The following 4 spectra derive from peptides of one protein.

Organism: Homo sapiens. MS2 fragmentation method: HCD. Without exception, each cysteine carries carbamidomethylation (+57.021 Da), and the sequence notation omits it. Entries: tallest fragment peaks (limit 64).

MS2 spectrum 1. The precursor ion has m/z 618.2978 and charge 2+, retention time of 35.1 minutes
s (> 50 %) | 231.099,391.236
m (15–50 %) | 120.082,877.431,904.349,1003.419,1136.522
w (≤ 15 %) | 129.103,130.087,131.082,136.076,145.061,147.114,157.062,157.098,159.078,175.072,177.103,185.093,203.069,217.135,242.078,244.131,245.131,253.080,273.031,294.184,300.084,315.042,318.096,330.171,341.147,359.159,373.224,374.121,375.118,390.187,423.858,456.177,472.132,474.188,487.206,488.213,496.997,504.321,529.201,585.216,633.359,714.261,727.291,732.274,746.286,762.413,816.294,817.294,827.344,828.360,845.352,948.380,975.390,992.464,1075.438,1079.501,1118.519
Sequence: VGSDDEEIPFK
Reliability: 0.99
Alternative assignments: none found
Annotated peaks: [(147.114, "y(1)"), (294.184, "y(2)"), (391.236, "y(3)"), (504.321, "y(4)"), (633.359, "y(5)"), (762.413, "y(6)"), (877.431, "y(7)"), (992.464, "y(8)"), (1079.501, "y(9)"), (1136.522, "y(10)"), (157.098, "b(2)"), (244.131, "b(3)"), (359.159, "b(4)"), (474.188, "b(5)"), (732.274, "b(7)"), (845.352, "b(8)"), (130.087, "y(1)-NH3"), (373.224, "y(3)-H2O"), (1118.519, "y(10)-H2O"), (341.147, "b(4)-H2O"), (456.177, "b(5)-H2O"), (585.216, "b(6)-H2O"), (714.261, "b(7)-H2O"), (827.344, "b(8)-H2O"), (129.103, "a(2)"), (145.061, "GS internal"), (175.072, "SD-CO internal"), (203.069, "SD internal"), (217.135, "PF-CO internal"), (245.131, "PF internal"), (300.084, "SDD-H2O internal"), (318.096, "SDD internal"), (374.121, "DEE internal"), (375.118, "GSDD internal"), (487.206, "DEEI internal"), (120.082, "F immonium")]

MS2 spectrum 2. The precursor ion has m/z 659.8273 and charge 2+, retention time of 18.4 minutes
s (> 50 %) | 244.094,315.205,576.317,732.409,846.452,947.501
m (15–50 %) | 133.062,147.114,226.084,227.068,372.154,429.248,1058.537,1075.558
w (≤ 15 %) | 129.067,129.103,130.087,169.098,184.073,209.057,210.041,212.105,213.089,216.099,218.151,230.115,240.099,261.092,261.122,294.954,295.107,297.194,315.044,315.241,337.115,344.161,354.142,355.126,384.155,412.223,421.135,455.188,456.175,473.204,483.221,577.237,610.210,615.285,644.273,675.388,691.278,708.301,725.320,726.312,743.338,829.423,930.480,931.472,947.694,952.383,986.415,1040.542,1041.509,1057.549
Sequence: DQQTNGVFNPAK
Reliability: 0.99
Alternative assignments: none found
Annotated peaks: [(147.114, "y(1)"), (218.151, "y(2)"), (315.205, "y(3)"), (429.248, "y(4)"), (576.317, "y(5)"), (675.388, "y(6)"), (732.409, "y(7)"), (846.452, "y(8)"), (947.501, "y(9)"), (1075.558, "y(10)"), (244.094, "b(2)"), (372.154, "b(3)"), (473.204, "b(4)"), (644.273, "b(6)"), (743.338, "b(7)"), (129.103, "y(1)-H2O"), (130.087, "y(1)-NH3"), (297.194, "y(3)-H2O"), (412.223, "y(4)-NH3"), (829.423, "y(8)-NH3"), (930.480, "y(9)-NH3"), (1057.549, "y(10)-H2O"), (1058.537, "y(10)-NH3"), (226.084, "b(2)-H2O"), (227.068, "b(2)-NH3"), (354.142, "b(3)-H2O"), (355.126, "b(3)-NH3"), (455.188, "b(4)-H2O"), (456.175, "b(4)-NH3"), (725.320, "b(7)-H2O"), (726.312, "b(7)-NH3"), (216.099, "a(2)"), (344.161, "a(3)"), (169.098, "PA internal"), (212.105, "NP internal"), (230.115, "QT internal")]

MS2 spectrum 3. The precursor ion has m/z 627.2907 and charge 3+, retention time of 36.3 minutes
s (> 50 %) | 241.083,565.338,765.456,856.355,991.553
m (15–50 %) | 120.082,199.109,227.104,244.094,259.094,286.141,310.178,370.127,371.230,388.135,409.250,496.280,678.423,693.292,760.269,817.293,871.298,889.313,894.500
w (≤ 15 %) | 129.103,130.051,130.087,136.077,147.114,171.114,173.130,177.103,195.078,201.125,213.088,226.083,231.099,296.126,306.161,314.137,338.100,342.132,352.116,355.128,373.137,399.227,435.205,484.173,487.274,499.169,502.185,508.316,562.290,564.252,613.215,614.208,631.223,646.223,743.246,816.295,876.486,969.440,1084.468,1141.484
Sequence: EEEEENEPESLGVVYK
Reliability: 0.99
Alternative assignments: none found
Annotated peaks: [(147.114, "y(1)"), (310.178, "y(2)"), (409.250, "y(3)"), (508.316, "y(4)"), (565.338, "y(5)"), (678.423, "y(6)"), (765.456, "y(7)"), (894.500, "y(8)"), (991.553, "y(9)"), (496.280, "y(9)²⁺"), (259.094, "b(2)"), (388.135, "b(3)"), (646.223, "b(5)"), (760.269, "b(6)"), (889.313, "b(7)"), (129.103, "y(1)-H2O"), (130.087, "y(1)-NH3"), (876.486, "y(8)-H2O"), (487.274, "y(9)-H2O²⁺"), (241.083, "b(2)-H2O"), (370.127, "b(3)-H2O"), (499.169, "b(4)-H2O"), (743.246, "b(6)-NH3"), (871.298, "b(7)-H2O"), (231.099, "a(2)"), (171.114, "LG internal"), (173.130, "SL-CO internal"), (199.109, "EP-CO internal"), (201.125, "SL internal"), (226.083, "EN-H2O internal"), (227.104, "EP internal"), (244.094, "EN internal"), (296.126, "PES-H2O internal"), (314.137, "PES internal"), (355.128, "EEN-H2O internal"), (373.137, "EEN internal"), (502.185, "EEEN internal"), (136.077, "Y immonium")]

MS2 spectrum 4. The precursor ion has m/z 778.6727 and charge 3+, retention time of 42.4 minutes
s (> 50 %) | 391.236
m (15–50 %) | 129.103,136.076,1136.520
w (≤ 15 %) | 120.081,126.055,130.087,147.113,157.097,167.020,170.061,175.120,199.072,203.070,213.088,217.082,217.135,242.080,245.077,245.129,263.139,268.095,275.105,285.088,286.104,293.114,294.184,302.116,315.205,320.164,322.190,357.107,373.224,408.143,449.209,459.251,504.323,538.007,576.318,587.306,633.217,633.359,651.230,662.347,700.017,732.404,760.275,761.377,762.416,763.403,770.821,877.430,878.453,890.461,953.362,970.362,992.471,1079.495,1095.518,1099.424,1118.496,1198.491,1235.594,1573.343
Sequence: GVYEDENYEVGSDDEEIPFK
Reliability: 0.99
Alternative assignments: none found
Annotated peaks: [(147.113, "y(1)"), (294.184, "y(2)"), (391.236, "y(3)"), (504.323, "y(4)"), (633.359, "y(5)"), (762.416, "y(6)"), (877.430, "y(7)"), (992.471, "y(8)"), (1079.495, "y(9)"), (1136.520, "y(10)"), (1235.594, "y(11)"), (157.097, "b(2)"), (320.164, "b(3)"), (449.209, "b(4)"), (970.362, "b(8)"), (1099.424, "b(9)"), (1198.491, "b(10)"), (130.087, "y(1)-NH3"), (373.224, "y(3)-H2O"), (1118.496, "y(10)-H2O"), (953.362, "b(8)-NH3"), (129.103, "a(2)"), (217.082, "ED-CO internal"), (217.135, "PF-CO internal"), (245.077, "ED internal"), (245.129, "PF internal"), (263.139, "VY internal"), (275.105, "YE-H2O internal"), (293.114, "YE internal"), (408.143, "YED internal"), (120.081, "F immonium"), (136.076, "Y immonium")]

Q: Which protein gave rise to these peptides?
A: E3 ubiquitin-protein ligase RNF113A (RNF113A, O15541).

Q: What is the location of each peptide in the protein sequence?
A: EEEEENEPESLGVVYK (86-101), GVYEDENYEVGSDDEEIPFK (242-261), VGSDDEEIPFK (251-261), DQQTNGVFNPAK (300-311).

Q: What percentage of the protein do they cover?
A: 14% of the protein: 48 of 343 residues.